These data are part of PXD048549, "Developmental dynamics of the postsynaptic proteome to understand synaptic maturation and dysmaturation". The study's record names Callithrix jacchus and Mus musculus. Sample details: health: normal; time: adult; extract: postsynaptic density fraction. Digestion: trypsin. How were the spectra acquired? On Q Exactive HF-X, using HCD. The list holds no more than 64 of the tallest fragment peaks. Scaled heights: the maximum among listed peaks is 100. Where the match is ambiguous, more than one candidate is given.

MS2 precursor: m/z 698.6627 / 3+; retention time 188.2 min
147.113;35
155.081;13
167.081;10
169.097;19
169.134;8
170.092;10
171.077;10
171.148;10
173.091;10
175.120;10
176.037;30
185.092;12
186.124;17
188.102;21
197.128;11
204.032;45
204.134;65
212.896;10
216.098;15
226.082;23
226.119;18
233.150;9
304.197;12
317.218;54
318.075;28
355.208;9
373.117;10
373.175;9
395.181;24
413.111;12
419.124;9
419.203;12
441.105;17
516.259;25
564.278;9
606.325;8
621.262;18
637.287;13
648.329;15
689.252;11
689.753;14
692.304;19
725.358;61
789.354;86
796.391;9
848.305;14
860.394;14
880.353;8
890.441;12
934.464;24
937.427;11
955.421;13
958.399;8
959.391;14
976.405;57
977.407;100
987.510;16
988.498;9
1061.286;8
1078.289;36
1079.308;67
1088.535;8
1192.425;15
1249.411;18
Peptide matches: {"ATAEFSTQTPSLAPASDM[+15.9949]PR": "90%"}
Modified residues: oxidation on M18; Calculated monoisotopic mass: 2092.9735 Da; Bonds covered: 9 of 19; Protein match: Bassoon presynaptic cytomatrix protein (BSN, F6T4B8); Species: Callithrix jacchus; Observed mass: 2092.966 Da
Explained peaks:
155.081 b2-H2O
173.091 b2
175.120 y1
226.119 b3-H2O
355.208 y3-CH4SO
373.175 b4
395.181 y7^2+
419.203 y3
621.262 y5
692.304 y6
725.358 y7-CH4SO
789.354 y7
796.391 y8-CH4SO
860.394 y8
937.427 b9